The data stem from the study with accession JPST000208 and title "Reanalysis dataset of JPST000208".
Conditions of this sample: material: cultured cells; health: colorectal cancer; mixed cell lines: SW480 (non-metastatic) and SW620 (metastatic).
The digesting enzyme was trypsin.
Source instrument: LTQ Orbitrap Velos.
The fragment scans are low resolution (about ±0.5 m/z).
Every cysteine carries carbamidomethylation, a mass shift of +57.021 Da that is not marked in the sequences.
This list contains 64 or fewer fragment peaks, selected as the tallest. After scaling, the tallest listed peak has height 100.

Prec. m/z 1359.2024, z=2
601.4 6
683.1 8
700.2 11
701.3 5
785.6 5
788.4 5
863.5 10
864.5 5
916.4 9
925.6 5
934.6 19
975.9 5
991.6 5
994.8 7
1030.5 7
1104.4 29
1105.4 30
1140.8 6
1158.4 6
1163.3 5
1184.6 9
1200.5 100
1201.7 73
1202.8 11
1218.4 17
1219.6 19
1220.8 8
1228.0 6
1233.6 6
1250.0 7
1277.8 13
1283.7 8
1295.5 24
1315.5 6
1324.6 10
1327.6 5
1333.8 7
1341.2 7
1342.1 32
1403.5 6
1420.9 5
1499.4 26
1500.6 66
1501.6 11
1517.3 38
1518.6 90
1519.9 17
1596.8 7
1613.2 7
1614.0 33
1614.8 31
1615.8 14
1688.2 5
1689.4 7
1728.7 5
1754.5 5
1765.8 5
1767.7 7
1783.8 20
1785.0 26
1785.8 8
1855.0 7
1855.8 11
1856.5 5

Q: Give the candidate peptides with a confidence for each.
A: KKEQWYAGINPSDGINSEVLEAIR
Reliability: near certain
Also possible: n/a

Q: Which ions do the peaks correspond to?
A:
- y5, 601.4
- b5 or y6, 700.2
- b6, 863.5
- b6 M+1, 864.5
- y8, 916.4
- y9, 1030.5
- b9, 1104.4
- y11, 1200.5
- y11 M+1, 1201.7
- b10, 1218.4
- y23^2, 1295.5
- y14 or b13-H2O, 1499.4
- b13-NH3, 1500.6
- b13-NH3 M+1, 1501.6
- b13, 1517.3
- y15, 1614.0
- y15 M+1, 1614.8
- y17-H2O, 1765.8
- y17, 1783.8

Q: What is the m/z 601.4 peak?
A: That's y5 at m/z 601.4, in other words the last 5 residues (LEAIR), charge 1+.

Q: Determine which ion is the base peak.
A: m/z 1200.5 = y11; the last 11 residues (GINSEVLEAIR), charge 1+.

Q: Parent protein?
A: Mitotic interactor and substrate of PLK1 (MISP, Q8IVT2), residues 633 to 656.

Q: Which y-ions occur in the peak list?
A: y5, y8, y9, y11, y15, y17 and y23.